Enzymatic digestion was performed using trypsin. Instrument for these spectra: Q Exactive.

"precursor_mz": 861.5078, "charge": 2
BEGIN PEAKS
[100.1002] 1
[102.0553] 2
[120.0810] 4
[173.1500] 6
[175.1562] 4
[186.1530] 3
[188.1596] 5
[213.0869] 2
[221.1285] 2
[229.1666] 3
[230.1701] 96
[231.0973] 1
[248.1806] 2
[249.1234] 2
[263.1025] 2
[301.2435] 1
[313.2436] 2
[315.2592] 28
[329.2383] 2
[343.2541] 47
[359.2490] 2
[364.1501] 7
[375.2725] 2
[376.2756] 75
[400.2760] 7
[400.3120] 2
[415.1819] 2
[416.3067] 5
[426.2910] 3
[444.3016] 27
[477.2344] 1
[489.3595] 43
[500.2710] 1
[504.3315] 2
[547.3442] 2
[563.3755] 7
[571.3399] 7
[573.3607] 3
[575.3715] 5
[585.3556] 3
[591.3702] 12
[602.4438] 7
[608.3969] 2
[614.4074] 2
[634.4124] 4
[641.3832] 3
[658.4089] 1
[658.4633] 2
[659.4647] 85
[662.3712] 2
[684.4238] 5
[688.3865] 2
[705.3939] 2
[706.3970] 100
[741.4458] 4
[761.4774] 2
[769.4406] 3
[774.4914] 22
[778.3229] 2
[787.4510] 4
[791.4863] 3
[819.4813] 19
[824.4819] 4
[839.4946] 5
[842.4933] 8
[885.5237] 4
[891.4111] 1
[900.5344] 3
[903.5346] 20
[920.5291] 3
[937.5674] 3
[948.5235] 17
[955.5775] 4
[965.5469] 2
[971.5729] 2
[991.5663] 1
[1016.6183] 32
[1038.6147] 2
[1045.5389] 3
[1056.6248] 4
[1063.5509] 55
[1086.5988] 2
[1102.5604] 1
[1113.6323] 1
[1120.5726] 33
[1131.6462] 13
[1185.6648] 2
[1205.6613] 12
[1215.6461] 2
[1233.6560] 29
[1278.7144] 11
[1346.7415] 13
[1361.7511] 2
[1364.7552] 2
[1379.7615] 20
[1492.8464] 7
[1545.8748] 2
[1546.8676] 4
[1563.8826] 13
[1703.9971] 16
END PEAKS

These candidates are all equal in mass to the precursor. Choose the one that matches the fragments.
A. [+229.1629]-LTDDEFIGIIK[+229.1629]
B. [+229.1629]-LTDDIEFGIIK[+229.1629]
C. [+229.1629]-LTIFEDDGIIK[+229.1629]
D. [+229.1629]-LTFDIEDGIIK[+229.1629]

Selected: D, [+229.1629]-LTFDIEDGIIK[+229.1629]. Compare the matched b and y ions: 12 for A, 13 for B, 14 for C and 20 for D.

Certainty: 99%
Peak annotations: y(1) = 376.2756, y(2) = 489.3595, y(3) = 602.4438, y(4) = 659.4647, y(5) = 774.4914, y(6) = 903.5346, y(7) = 1016.6183, y(8) = 1131.6462, y(9) = 1278.7144, y(10) = 1379.7615, b(1) = 343.2541, b(2) = 444.3016, b(3) = 591.3702, b(4) = 706.3970, b(5) = 819.4813, b(6) = 948.5235, b(7) = 1063.5509, b(8) = 1120.5726, b(9) = 1233.6560, b(10) = 1346.7415, y(1)-NH3 = 359.2490, y(6)-H2O = 885.5237, y(8)-H2O = 1113.6323, y(10)-H2O = 1361.7511, b(2)-H2O = 426.2910, b(3)-H2O = 573.3607, b(4)-H2O = 688.3865, b(7)-H2O = 1045.5389, b(8)-H2O = 1102.5604, b(9)-H2O = 1215.6461, a(1) = 315.2592, a(2) = 416.3067, a(3) = 563.3755, a(5) = 791.4863, a(6) = 920.5291, a(9) = 1205.6613, internal-TF-CO = 221.1285, internal-TF = 249.1234, internal-FD = 263.1025, internal-TFD = 364.1501, internal-IEDG = 415.1819, internal-TFDI = 477.2344, imm(E) = 102.0553, imm(F) = 120.0810, tag ion = 230.1701